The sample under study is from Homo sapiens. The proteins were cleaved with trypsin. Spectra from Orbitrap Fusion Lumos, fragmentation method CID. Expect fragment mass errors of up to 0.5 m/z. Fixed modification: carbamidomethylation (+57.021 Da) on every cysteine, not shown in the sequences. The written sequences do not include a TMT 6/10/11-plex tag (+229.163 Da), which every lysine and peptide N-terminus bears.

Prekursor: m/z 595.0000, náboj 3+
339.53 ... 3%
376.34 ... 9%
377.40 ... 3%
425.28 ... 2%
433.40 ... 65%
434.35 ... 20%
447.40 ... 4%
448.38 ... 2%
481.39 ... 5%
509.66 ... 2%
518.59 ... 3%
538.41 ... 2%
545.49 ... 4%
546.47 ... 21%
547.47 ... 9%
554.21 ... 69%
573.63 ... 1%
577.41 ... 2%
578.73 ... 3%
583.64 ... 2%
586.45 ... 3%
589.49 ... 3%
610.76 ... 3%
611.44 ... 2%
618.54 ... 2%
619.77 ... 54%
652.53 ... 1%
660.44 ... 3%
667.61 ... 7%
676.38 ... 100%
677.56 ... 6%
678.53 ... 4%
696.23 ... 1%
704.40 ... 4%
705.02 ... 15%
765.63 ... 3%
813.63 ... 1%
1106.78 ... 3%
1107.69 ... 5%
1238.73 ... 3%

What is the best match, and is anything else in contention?
LFQSDTNAMLGK [0.99]

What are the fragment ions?
y4 2+ = 339.53, y1 = 376.34, y1 isotope = 377.40, y2 = 433.40, y2 isotope = 434.35, b7 2+ = 518.59, y3 = 546.47, y3 isotope = 547.47, b8 2+ = 554.21, y9 2+ = 583.64, b3 = 618.54, b9 2+ = 619.77, y4-NH3 = 660.44, b11 2+ = 704.40, b8 = 1106.78

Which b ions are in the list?
b3, b7, b8, b9 and b11.